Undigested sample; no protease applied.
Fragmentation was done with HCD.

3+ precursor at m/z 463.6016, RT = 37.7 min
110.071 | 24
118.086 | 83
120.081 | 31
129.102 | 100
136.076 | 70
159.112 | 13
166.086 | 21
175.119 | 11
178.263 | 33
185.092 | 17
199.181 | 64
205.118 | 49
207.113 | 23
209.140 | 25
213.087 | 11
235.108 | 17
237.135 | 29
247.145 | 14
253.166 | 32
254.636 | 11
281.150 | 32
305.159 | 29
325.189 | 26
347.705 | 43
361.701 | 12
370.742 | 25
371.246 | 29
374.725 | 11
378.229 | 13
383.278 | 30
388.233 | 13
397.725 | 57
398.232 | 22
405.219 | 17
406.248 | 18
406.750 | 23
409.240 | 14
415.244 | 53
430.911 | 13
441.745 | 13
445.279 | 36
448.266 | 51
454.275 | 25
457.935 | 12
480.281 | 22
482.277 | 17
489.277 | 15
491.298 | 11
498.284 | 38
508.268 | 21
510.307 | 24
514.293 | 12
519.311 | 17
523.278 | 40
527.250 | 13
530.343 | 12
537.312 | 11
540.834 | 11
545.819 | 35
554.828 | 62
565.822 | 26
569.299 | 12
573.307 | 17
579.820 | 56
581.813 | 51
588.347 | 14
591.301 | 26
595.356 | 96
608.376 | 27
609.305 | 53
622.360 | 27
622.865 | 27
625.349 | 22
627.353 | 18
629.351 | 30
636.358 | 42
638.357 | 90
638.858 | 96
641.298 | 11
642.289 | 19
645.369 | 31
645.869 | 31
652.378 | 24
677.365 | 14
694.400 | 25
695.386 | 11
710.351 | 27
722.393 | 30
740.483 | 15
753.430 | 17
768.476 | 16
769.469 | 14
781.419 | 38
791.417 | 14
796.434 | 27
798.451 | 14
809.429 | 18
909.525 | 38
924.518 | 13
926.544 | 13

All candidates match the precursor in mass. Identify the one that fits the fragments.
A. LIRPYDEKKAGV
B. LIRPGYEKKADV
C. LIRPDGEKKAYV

Option C.

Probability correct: 99%
Assignments: 118.086 = y1 +V; 281.150 = y2 +Y; 480.281 = y4 +KA; 608.376 = y5 +K; 397.725 = y7++ +GE; 581.813 = y10++ +RPD; 638.357 = y11++ +I; 383.278 = b3 +LIR; 595.356 = b5 +PD; 652.378 = b6 +G; 781.419 = b7 +E; 909.525 = b8 +K; 519.311 = b9++ +K; 554.828 = b10++ +A; 636.358 = b11++ +Y; 573.307 = y10-NH3++; 629.351 = y11-H2O++; 510.307 = b9-H2O++; 545.819 = b10-H2O++; 627.353 = b11-H2O++; 199.181 = a2; 753.430 = a7; 491.298 = int(KKAY); 527.250 = int(PDGEK); 136.076 = Imm-Y; 638.858 = y11++ isotope